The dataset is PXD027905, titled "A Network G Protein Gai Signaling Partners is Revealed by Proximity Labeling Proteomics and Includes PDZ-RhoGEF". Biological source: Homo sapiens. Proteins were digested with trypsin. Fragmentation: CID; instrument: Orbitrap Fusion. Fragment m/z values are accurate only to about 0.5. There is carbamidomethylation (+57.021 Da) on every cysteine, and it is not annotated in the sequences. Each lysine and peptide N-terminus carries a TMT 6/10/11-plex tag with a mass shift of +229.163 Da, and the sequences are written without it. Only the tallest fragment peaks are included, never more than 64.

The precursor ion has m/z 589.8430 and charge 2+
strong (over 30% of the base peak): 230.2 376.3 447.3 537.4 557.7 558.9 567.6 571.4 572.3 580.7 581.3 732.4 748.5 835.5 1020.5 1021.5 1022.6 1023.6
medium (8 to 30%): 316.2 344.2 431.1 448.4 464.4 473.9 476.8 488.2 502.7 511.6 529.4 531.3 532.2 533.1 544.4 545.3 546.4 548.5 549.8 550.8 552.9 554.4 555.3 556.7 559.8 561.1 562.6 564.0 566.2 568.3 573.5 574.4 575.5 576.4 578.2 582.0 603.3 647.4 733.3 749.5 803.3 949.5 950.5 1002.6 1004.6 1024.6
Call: NSTAEAK
P(correct): 0.99
Other contenders: nothing close
Modified residues: only the fixed ones
Molecular formula: C44[13C]8H89N11[15N]2O17
Precursor error: +0.5 ppm
Intensity explained: 31%
Cleavages seen: 6 of 6
Neutral mass: 1177.671 Da
Fragment annotation:
y1	376.3
y2	447.3
y3	576.4
y4	647.4
y5	748.5
y6	835.5
b1	344.2
b2	431.1
b3	532.2
b4	603.3
b5	732.4
a1	316.2
prec-H2O²⁺	580.7
y2+i	448.4
b3+i	533.1
b5+i	733.3
y5+i	749.5